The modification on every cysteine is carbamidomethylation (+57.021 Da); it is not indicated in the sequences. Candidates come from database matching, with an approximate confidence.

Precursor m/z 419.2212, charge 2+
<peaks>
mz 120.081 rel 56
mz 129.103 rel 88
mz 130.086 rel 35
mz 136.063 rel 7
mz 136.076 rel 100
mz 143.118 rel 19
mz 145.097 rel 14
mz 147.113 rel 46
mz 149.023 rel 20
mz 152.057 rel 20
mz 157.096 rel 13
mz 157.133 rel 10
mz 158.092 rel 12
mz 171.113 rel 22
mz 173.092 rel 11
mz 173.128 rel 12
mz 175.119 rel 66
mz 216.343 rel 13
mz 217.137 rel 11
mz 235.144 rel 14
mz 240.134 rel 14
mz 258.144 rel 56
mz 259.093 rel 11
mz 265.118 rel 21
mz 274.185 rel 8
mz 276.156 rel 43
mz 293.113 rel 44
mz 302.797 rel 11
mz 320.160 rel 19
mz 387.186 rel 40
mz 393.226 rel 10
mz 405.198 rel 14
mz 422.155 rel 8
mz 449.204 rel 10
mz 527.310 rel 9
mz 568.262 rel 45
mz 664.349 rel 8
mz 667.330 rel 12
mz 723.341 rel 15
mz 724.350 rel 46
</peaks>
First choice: LGVYEEK
Chance of being right: 99%
Not ruled out: none
Modifications: none; Monoisotopic mass: 836.4280 Da; Precursor mass error: -0.2 ppm; Backbone bonds with an ion: 6 of 6; Protein's organism: Proteus mirabilis; Measured neutral mass: 836.428 Da; Order not fixed by the main ion series: none
Fragment assignments:
136.08 → Y immonium
129.10 → y1-H2O
258.14 → y2-H2O
724.35 → y6
147.11 → y1
568.26 → y4
293.11 → internal YE
276.16 → y2
387.19 → y3-H2O
130.09 → y1-NH3
171.11 → b2
265.12 → internal YE-CO
143.12 → a2
320.16 → internal GVY
405.20 → y3
157.10 → internal GV
667.33 → y5
259.09 → internal EE
449.20 → internal GVYE
422.16 → internal YEE

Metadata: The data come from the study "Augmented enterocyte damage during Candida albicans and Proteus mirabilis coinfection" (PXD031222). The study's record names Candida albicans and Proteus mirabilis HI4320. Experimental condition: strain: HI4320; medium: KBM cell culture medium; treatment: none (unconditioned medium); time: 5 h. The digest was prepared with trypsin. Instrument = Q Exactive HF.